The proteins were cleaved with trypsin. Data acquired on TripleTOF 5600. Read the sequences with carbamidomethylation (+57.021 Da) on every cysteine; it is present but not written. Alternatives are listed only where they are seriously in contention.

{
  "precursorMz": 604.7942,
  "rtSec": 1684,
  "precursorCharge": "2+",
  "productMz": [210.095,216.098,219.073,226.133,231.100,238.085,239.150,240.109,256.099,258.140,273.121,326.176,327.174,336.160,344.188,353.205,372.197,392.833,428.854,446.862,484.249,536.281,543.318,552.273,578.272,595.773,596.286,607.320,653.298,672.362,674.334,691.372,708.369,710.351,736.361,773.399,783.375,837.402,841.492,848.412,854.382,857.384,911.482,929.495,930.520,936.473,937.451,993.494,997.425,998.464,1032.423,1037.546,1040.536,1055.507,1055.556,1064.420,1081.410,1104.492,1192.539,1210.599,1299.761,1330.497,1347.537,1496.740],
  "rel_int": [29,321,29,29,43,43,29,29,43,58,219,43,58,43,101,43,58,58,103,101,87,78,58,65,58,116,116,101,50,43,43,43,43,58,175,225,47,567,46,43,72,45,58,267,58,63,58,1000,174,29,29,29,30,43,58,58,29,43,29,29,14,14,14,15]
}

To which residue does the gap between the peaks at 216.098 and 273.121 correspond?
Between the peaks lies a gap of 57.023, matching glycine (G), for which the residue mass is 57.021.

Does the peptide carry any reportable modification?
Yes, the following: oxidation on M8.

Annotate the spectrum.
* 536.28 = y4
* 607.32 = y5 +A
* 736.36 = y6 +E
* 837.40 = y7 +T
* 936.47 = y8 +V
* 993.49 = y9 +G
* 216.10 = b2 +SQ
* 273.12 = b3 +G
* 258.14 = y2-H2O
* 543.32 = y5-CH4SO
* 672.36 = y6-CH4SO
* 929.50 = y9-CH4SO
* 552.27 = y10-H2O^2
* 596.29 = p-NH3^2
* 231.10 = internal-TE

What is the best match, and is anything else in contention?
SQGVTEAM[+15.9949]LEK
Assignment confidence: very strong
Alternatives: none

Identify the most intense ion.
The peak at m/z 993.494 is the ion y9, which here means the last 9 residues (GVTEAMLEK), charge 1+.